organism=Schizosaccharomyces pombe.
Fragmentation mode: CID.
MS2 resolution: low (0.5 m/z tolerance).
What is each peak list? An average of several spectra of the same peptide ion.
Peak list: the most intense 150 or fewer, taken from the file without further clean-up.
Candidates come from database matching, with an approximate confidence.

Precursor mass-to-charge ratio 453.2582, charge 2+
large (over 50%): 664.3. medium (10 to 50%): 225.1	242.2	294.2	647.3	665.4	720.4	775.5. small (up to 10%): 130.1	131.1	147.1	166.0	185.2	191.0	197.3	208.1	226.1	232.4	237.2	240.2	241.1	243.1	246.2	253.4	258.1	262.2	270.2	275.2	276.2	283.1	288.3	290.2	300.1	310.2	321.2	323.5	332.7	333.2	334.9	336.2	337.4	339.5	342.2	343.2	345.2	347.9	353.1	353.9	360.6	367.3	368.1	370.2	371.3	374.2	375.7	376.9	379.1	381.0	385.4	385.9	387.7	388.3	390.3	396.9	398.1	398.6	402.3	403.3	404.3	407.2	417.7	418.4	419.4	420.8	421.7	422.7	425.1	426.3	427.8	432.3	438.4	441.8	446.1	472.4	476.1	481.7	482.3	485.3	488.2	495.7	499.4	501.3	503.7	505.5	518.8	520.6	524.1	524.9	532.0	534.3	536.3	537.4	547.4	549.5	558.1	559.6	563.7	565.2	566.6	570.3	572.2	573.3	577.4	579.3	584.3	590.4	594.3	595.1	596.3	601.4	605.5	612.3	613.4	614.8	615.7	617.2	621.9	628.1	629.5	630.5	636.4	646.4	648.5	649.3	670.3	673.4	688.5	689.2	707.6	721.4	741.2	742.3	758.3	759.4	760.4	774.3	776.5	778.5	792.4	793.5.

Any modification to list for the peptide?
Modifications to report: none.

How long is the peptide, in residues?
The peptide has 7 residues.

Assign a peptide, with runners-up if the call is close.
  LQQELFK (confidence 99%)

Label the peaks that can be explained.
ion	m/z
y(1)	147.1
b(2)-NH3	225.1
b(2)	242.2
y(2)	294.2
b(3)	370.2
y(6)^2	396.9
y(3)	407.2
y(4)	536.3
y(4) isotope	537.4
b(5)-H2O	594.3
b(5)	612.3
y(5)-H2O	646.4
y(5)-NH3	647.3
y(5)	664.3
y(5) isotope	665.4
b(6)	759.4
b(6) isotope	760.4
y(6)	792.4
y(6) isotope	793.5

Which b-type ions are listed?
b2, b3, b5 and b6.